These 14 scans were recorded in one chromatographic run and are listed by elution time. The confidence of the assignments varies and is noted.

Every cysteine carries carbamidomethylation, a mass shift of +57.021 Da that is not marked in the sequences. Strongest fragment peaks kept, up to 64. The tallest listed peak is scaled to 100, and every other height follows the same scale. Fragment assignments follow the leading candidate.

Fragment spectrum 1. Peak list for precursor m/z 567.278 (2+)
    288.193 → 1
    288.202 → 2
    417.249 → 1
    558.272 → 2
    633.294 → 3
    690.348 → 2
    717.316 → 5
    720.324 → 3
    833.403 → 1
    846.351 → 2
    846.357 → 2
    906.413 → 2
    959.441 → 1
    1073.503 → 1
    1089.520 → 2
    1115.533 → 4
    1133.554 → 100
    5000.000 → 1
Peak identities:
288.20	y2
417.25	y3
690.35	y6
906.41	y8
717.32	b7
846.36	b8
959.44	b9
558.27	prec-H2O++
1133.55	prec
Interpretation: ARSEGTDEIR (0.90)
PTMs: none
Molecular formula: C44H76N16O19
Share of listed intensity explained: 86%

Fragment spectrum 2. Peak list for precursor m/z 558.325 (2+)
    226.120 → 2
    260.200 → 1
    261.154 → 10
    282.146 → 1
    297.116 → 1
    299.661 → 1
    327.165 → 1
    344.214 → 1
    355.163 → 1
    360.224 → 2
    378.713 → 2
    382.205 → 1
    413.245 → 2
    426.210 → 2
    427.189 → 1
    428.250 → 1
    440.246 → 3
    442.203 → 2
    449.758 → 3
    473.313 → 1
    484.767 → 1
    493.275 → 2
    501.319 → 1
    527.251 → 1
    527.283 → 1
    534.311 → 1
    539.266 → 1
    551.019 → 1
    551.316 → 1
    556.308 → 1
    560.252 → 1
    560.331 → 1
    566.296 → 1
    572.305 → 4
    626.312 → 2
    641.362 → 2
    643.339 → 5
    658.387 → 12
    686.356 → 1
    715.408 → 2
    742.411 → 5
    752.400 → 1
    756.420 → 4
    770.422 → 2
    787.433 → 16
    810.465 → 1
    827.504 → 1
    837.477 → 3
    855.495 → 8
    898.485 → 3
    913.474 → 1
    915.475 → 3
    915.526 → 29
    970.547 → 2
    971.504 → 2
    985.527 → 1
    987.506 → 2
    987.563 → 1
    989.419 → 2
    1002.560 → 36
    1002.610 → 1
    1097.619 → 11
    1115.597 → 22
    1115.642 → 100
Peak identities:
261.15	y2
360.22	y3
473.31	y4
658.39	y6
787.43	y7
915.53	y8
1002.56	y9
572.31	b5
643.34	b6
756.42	b7
378.71	b7++
855.50	b8
428.25	b8++
641.36	y6-NH3
898.49	y8-NH3
449.76	y8-NH3++
985.53	y9-NH3
493.28	y9-NH3++
440.25	b4-H2O
626.31	b6-NH3
837.48	b8-H2O
827.50	a8
1115.64	prec
Interpretation: ISKENALVNK (0.99)
PTMs: none
Molecular formula: C48H86N14O16
Share of listed intensity explained: 73%

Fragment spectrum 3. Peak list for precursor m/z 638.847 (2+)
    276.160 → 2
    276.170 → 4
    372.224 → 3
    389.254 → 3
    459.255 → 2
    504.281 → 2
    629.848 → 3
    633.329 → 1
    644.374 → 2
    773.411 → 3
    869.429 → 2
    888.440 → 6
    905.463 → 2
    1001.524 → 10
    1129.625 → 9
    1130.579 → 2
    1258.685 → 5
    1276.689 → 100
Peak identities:
372.22	y3
459.26	y4
644.37	y6
773.41	y7
888.44	y8
1001.52	y9
1129.63	y10
276.17	b2
389.25	b3
504.28	b4
633.33	b5
905.46	b8
1130.58	b10
629.85	prec-H2O++
1276.69	prec
Interpretation: FKLDEGKSPQK (0.99)
PTMs: none
Molecular formula: C57H93N15O18
Share of listed intensity explained: 95%

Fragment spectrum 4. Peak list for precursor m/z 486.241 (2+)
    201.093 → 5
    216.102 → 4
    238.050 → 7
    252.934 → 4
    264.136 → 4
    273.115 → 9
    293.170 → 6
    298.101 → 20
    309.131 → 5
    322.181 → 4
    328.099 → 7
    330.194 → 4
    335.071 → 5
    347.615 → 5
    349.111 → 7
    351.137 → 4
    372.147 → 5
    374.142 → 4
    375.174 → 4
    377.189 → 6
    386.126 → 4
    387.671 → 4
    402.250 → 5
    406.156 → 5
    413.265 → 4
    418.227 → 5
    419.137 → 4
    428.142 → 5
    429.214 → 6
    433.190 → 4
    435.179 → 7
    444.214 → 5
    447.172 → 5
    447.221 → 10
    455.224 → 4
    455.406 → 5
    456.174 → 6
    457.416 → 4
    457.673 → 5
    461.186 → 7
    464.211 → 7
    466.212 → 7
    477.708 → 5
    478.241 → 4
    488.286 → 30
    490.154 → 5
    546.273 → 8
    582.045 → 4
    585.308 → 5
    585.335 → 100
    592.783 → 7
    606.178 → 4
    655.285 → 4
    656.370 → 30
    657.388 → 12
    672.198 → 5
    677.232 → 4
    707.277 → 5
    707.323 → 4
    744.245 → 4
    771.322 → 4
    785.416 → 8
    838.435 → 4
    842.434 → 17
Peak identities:
488.29	y4
585.34	y5
293.17	y5++
656.37	y6
785.42	y7
842.43	y8
298.10	b3-H2O
Interpretation: EGEAPDVVR (0.99)
PTMs: none
Molecular formula: C40H66N12O16
Share of listed intensity explained: 42%

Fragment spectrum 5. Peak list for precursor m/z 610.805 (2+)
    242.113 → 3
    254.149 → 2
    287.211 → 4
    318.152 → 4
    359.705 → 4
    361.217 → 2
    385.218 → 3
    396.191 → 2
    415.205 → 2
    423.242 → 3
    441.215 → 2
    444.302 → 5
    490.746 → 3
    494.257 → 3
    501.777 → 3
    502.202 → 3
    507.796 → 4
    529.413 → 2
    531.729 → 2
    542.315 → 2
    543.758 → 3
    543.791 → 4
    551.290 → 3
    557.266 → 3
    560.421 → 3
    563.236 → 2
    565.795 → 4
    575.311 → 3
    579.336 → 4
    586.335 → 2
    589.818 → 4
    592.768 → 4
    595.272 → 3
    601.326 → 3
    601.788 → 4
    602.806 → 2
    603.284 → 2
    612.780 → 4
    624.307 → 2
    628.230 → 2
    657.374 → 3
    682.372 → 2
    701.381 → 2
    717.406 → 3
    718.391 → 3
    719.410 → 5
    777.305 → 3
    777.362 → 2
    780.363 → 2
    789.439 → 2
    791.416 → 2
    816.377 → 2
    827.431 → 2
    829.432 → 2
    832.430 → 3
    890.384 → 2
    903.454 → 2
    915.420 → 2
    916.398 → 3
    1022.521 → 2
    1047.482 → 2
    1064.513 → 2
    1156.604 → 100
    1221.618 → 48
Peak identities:
444.30	y3
717.41	y6
832.43	y7
903.45	y8
501.78	y9++
318.15	b3
777.31	b8
890.38	b9
542.32	y4-NH3
254.15	b3-CH4SO
Interpretation: AM(ox)VADSADLRR (0.90)
PTMs: oxidation on M2
Molecular formula: C48H85N17O18S
Share of listed intensity explained: 9%

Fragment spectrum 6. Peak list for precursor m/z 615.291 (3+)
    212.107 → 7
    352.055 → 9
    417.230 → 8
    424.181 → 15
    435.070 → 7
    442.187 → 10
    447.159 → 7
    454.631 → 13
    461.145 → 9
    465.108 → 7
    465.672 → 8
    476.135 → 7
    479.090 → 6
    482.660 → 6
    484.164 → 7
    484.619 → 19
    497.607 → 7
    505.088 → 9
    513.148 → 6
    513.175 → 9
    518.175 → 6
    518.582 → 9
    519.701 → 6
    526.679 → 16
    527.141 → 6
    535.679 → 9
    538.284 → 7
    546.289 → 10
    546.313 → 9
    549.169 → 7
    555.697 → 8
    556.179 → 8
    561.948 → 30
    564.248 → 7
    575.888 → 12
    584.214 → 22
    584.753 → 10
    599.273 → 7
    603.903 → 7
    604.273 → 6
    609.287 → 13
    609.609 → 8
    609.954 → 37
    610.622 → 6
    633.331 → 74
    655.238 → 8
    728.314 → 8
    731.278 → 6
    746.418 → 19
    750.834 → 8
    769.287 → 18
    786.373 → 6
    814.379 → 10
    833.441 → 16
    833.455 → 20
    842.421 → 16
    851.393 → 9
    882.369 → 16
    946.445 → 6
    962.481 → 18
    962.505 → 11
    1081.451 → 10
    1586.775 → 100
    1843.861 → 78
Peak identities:
546.29	y5
633.33	y6
746.42	y7
833.44	y8
417.23	y8++
962.48	y9
538.28	y10++
1586.78	y15
842.42	y16++
561.95	y16+++
584.21	b5
655.24	b6
769.29	b7
882.37	b8
609.29	prec-H2O+++
609.61	prec-NH3+++
424.18	int. PPND
Interpretation: CPPNDANIESLSGGEKR (0.99)
PTMs: only the fixed ones
Molecular formula: C74H122N24O29S
Share of listed intensity explained: 44%

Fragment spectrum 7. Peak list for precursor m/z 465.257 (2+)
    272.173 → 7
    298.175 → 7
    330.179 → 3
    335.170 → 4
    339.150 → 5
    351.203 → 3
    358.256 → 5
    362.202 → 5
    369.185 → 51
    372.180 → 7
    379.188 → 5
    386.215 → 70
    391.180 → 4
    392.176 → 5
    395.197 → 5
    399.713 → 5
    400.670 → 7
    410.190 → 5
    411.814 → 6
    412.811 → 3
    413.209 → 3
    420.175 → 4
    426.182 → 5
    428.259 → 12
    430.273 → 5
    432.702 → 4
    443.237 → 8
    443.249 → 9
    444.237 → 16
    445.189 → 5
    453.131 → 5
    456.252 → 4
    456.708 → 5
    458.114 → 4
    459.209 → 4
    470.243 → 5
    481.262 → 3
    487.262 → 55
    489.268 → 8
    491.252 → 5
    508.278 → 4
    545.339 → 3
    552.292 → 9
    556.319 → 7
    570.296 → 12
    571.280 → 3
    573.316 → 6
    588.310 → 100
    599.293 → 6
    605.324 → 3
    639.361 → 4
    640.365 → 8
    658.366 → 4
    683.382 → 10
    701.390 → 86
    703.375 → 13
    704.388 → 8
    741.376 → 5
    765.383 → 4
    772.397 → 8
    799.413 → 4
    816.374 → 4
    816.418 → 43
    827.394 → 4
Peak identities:
386.22	y4
487.26	y5
588.31	y6
701.39	y7
351.20	y7++
816.42	y8
443.25	b4
369.19	y4-NH3
570.30	y6-H2O
571.28	y6-NH3
683.38	y7-H2O
399.71	y8-H2O++
456.25	prec-H2O++
Interpretation: LDLTTPGGR (0.99)
PTMs: none
Molecular formula: C39H68N12O14
Share of listed intensity explained: 61%

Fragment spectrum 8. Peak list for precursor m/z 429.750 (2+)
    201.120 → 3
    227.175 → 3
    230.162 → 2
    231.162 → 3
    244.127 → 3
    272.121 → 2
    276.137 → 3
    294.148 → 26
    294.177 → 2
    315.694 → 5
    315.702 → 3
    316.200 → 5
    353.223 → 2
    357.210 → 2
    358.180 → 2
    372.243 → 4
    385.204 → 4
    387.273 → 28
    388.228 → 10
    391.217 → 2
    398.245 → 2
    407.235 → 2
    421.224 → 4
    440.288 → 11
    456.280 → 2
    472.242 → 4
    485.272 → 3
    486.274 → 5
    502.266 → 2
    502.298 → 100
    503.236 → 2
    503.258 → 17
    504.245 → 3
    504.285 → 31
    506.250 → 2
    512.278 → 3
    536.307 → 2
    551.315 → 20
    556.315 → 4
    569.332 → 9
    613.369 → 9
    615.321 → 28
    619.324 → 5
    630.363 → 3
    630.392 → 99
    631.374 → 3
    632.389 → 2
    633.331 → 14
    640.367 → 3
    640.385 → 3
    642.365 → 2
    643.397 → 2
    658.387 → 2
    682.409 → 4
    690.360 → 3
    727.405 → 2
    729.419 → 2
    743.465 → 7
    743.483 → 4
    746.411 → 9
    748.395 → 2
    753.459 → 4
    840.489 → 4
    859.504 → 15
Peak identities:
387.27	y3
502.30	y4
630.39	y5
315.70	y5++
743.48	y6
372.24	y6++
357.21	b3
472.24	b4
485.27	y4-NH3
613.37	y5-NH3
201.12	a2
244.13	int. KD
456.28	int. KDLV
Interpretation: DIKDLVR (0.75)
Probably mixed in: LGALMEAR/2 at m/z 430.74, with b5 486.27, b6 615.32, y5 619.32, y6 690.36

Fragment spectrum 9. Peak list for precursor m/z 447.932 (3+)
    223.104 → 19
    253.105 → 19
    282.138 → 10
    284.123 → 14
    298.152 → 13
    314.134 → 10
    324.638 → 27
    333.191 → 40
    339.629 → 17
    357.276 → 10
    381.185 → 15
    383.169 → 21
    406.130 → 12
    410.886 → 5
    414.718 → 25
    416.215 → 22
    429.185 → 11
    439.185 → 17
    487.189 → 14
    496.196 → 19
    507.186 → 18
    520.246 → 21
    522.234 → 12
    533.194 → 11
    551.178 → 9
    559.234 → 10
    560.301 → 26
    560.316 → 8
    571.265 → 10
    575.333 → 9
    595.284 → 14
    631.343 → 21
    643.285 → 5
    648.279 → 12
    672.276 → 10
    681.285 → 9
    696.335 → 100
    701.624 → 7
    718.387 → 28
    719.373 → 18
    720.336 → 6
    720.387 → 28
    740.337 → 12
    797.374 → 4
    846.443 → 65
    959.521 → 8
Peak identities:
560.32	y5
631.34	y6
718.39	y7
846.44	y8
959.52	y9
414.72	y8-H2O++
575.33	b12-H2O++
Interpretation: ILGVLQSAGEAKR (0.90)
PTMs: none
Molecular formula: C58H104N18O18
Share of listed intensity explained: 20%

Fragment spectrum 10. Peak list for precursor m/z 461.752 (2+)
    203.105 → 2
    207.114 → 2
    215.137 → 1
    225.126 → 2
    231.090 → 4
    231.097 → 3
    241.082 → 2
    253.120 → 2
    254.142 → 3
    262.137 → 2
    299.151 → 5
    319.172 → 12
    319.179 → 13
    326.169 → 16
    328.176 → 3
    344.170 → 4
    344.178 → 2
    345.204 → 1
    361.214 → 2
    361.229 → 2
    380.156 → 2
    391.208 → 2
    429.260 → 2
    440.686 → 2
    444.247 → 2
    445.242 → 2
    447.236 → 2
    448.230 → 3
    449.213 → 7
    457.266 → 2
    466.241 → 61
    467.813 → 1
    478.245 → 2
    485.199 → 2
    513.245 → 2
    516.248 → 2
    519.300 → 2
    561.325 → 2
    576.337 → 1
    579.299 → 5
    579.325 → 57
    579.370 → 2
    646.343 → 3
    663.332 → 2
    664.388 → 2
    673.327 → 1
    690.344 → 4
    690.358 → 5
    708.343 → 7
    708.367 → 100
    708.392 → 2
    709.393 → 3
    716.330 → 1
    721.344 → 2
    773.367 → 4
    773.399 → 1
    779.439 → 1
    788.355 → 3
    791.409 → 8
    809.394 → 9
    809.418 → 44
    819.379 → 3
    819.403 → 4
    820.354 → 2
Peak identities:
319.17	y3
466.24	y4
579.33	y5
708.37	y6
809.42	y7
215.14	b2
344.18	b3
457.27	b4
448.23	y4-H2O
449.21	y4-NH3
690.36	y6-H2O
791.41	y7-H2O
326.17	b3-H2O
231.10	int. TE
Interpretation: LTEIFSGR (0.99)
PTMs: none
Molecular formula: C41H67N11O13
Share of listed intensity explained: 70%

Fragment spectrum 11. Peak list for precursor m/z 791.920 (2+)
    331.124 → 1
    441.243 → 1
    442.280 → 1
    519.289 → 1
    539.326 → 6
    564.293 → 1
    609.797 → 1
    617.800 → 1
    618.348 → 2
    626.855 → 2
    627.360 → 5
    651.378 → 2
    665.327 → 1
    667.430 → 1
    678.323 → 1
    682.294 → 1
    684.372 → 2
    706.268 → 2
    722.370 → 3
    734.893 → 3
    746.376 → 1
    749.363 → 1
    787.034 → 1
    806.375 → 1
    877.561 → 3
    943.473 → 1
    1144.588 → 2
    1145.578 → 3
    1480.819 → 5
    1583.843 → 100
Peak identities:
442.28	y4
539.33	y5
667.43	y6
877.56	y8
626.86	y11++
684.37	y12++
734.89	y13++
331.12	b3
706.27	b6
618.35	y11-NH3++
Interpretation: NTDPDYPLKPPIGR (0.90)
PTMs: none
Molecular formula: C71H111N19O22
Share of listed intensity explained: 14%

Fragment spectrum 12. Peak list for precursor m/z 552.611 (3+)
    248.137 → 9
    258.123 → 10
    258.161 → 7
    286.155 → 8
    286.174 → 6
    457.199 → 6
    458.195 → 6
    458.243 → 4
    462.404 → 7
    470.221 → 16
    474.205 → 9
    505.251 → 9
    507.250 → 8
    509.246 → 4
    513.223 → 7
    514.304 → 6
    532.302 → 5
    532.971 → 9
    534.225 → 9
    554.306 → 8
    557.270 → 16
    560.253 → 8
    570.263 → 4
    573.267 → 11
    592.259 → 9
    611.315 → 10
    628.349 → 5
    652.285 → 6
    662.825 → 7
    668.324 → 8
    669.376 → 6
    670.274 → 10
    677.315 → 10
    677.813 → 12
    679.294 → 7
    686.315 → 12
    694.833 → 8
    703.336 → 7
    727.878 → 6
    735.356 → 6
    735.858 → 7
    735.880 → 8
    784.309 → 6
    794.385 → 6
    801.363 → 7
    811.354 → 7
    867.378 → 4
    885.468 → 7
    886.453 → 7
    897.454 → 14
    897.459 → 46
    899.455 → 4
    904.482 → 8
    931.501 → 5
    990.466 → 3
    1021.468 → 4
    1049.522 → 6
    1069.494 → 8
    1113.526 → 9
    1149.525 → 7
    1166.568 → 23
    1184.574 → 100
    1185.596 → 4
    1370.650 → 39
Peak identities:
532.30	y5
669.38	y6
897.46	y8
1113.53	y10
557.27	y10++
1184.57	y11
1370.65	y12
735.36	y13++
286.17	b3
514.30	y5-H2O
1166.57	y11-H2O
677.32	y12-NH3++
258.12	int. WA
258.16	int. VW-CO
286.16	int. VW
677.81	y12-NH3++ iso1
735.86	y13++ iso1
Interpretation: SVVWATDPMHGNTLK (0.99)
PTMs: none
Molecular formula: C73H114N20O22S
Share of listed intensity explained: 48%

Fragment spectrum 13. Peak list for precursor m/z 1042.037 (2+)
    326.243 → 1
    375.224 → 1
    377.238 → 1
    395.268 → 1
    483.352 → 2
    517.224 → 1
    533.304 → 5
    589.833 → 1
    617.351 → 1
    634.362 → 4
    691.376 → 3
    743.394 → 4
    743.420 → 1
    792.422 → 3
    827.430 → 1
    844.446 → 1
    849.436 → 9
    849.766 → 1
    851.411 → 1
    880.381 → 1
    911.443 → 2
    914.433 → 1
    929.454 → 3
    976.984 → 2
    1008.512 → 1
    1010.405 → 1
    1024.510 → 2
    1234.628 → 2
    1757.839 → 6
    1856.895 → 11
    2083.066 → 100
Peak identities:
533.30	y5
634.36	y6
691.38	y7
792.42	y8
849.44	y9
1757.84	y18
1856.90	y19
326.24	b3
743.39	b8
844.45	b9
1234.63	b12
976.98	y20-NH3++
2083.07	prec
Interpretation: LLVGGSSETYNLGTGTGTTVR (0.90)
PTMs: none
Molecular formula: C88H147N25O33
Share of listed intensity explained: 86%

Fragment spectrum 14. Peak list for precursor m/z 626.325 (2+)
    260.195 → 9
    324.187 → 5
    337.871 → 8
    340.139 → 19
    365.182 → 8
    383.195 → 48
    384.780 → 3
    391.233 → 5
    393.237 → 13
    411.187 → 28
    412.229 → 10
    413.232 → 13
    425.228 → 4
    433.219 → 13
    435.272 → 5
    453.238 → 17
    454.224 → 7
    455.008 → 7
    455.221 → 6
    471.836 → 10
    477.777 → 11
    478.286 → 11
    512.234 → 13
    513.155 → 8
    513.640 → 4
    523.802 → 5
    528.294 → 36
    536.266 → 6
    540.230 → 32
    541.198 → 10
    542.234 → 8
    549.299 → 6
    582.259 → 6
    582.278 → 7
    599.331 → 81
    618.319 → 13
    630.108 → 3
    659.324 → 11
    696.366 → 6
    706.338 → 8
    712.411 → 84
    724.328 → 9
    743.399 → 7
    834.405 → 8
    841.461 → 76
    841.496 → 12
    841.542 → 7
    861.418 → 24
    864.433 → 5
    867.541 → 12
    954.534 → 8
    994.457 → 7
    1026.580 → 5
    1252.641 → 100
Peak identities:
260.20	y2
391.23	y3
528.29	y4
599.33	y5
712.41	y6
841.46	y7
954.53	y8
477.78	y8++
411.19	b4
540.23	b5
861.42	b8
412.23	y7-H2O++
706.34	b7-H2O
512.23	a5
Interpretation: (pyro)-QDALELAHMLK (0.99)
PTMs: cyclisation to pyroglutamate on the N-terminus
Molecular formula: C55H90N14O17S
Share of listed intensity explained: 48%

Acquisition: Species sampled: Caulobacter vibrioides NA1000. Sample details: strain: NA1000; medium: PYE. Enzymatic digestion was performed using trypsin. Analysis was carried out on timsTOF Pro.